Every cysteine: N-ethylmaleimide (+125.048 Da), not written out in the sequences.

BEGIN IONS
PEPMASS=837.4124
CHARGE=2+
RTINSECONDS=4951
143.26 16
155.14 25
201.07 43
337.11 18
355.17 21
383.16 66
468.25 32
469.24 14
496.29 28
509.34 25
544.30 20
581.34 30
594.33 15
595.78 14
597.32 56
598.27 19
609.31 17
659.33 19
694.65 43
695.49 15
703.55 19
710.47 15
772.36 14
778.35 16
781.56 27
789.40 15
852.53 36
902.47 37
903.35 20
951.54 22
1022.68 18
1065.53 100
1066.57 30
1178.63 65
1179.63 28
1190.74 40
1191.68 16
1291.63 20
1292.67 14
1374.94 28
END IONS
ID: GPCIIYNEDNGIIK (99%)
Chemical formula: C74H116N18O24S
Monoisotopic mass: 1672.8131 Da
Precursor mass error: -1.7 ppm
Explained intensity: 52%
Bond coverage: 7 of 13
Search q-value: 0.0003
Order not fixed by the main ion series: G1-P2, N7-E8, N10-K14
Peak annotations: {"y9": 1065.53, "b3": 383.16, "y10": 1178.63, "y8": 902.47, "a4": 468.25, "y9 isotope": 1066.57, "a5": 581.34, "y10 isotope": 1179.63, "b4": 496.29, "b2": 155.14, "a3": 355.17, "y11": 1291.63, "y5": 544.30, "y8 isotope": 903.35, "y6": 659.33, "b5": 609.31, "y11 isotope": 1292.67, "b6": 772.36}

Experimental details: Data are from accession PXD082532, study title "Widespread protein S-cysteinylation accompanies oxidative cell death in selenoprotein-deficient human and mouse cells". The study covers Homo sapiens and Mus musculus. Peptides were produced with trypsin as the protease. Run on Orbitrap Fusion Lumos, fragmented with HCD. MS2 resolution: low (0.5 m/z tolerance).